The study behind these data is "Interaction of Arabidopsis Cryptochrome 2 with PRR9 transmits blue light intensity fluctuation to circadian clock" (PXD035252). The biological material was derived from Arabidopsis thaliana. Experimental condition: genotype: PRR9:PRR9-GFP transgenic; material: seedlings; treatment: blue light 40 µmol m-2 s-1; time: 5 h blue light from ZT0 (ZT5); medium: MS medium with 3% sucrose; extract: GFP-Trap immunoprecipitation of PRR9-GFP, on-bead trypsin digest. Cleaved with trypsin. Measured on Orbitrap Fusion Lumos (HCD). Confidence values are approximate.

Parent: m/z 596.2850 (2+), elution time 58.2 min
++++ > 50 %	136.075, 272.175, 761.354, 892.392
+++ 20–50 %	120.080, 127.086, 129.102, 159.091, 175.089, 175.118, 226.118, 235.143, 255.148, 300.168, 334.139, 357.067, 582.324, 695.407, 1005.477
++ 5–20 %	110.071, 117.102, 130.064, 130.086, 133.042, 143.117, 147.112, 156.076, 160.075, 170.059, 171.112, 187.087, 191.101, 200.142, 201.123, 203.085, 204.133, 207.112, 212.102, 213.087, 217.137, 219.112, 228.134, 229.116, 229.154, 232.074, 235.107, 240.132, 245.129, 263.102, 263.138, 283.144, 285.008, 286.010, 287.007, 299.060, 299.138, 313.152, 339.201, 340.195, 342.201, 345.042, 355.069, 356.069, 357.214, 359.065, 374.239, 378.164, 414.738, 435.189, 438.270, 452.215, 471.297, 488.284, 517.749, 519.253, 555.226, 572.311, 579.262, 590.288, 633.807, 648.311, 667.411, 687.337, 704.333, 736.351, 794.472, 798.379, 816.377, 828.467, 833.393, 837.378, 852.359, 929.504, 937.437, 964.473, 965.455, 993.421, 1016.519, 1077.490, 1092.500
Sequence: WLMGNASAGER 99%
Modified residues: none
Elemental formula: C50H78N16O16S
Matched intensity: 25%
Cleavages seen: 7 of 10
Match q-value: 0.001
Order not shown by the fragments: S7-E10
Ion assignments:
175.118	y1
519.253	y5
590.288	y6
704.333	y7
761.354	y8
892.392	y9
1005.477	y10
300.168	b2
272.175	a2
159.091	imm(W)
Likely interfering peptide: KDLPQIVC(+57.02)ANC(+57.02)NGLGK/3 at m/z 596.30, with y1 147.112, y2 204.133, b3 357.214, y4 374.239, y5 488.284, b5 582.324, y6 648.311, b6 695.407, b7 794.472, y8 833.393, y9 993.421